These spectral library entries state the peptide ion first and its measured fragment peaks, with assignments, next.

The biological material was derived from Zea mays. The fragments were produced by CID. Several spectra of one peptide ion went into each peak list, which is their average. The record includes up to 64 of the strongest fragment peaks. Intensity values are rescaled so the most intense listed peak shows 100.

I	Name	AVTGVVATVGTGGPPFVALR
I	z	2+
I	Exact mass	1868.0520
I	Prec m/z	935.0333
Product m/z,Abund,ion
359.236,12,y3
400.249,13,
458.307,9,y4
499.281,14,
499.314,18,
523.317,4,
528.310,16,internal-PFVAL
539.307,6,
582.318,11,
598.350,26,b7
600.323,11,
655.375,9,
681.382,22,b8-H2O
682.384,23,
699.391,19,b8
780.452,43,b9-H2O
799.471,32,y7
855.481,14,b10
856.492,25,y8
913.516,31,y9
927.017,12,
937.634,37,
1014.563,19,y10
1053.569,7,y11-H2O
1071.582,100,y11
1170.649,24,y12
1271.696,15,y13
1272.699,16,y13 M+1
1342.721,15,y14
1441.809,14,y15
ID confidence: 0.99